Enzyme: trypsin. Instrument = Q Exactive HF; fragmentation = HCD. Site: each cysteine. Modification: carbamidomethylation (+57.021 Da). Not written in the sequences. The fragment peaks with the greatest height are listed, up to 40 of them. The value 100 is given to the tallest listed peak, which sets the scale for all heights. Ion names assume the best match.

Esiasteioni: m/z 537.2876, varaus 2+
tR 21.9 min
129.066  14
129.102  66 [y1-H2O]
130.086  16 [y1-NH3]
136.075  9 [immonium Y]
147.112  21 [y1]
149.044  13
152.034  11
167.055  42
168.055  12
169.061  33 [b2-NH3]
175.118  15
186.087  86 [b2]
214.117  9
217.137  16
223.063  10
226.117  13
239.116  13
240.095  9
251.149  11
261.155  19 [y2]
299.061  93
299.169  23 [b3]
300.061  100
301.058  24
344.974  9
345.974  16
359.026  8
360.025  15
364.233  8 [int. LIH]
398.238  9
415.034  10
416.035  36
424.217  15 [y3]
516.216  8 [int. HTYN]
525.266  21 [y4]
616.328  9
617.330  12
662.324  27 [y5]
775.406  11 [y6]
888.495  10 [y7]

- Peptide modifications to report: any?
  No, none to report.

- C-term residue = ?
  Lysine, i.e. K.

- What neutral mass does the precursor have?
  1072.561 Da, the result of (m/z minus 1.00728) times 2.

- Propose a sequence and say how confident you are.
  GQLIHTYNK [0.99]

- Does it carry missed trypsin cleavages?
  Zero.

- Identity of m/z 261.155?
  At m/z 261.155: y2, corresponding to the last 2 residues (NK), charge 1+.

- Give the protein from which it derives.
  7-methylguanosine phosphate-specific 5'-nucleotidase (Nt5c3b, Q3UFY7), residues 197 to 205.

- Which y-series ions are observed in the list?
  y1, y2, y3, y4, y5, y6 and y7.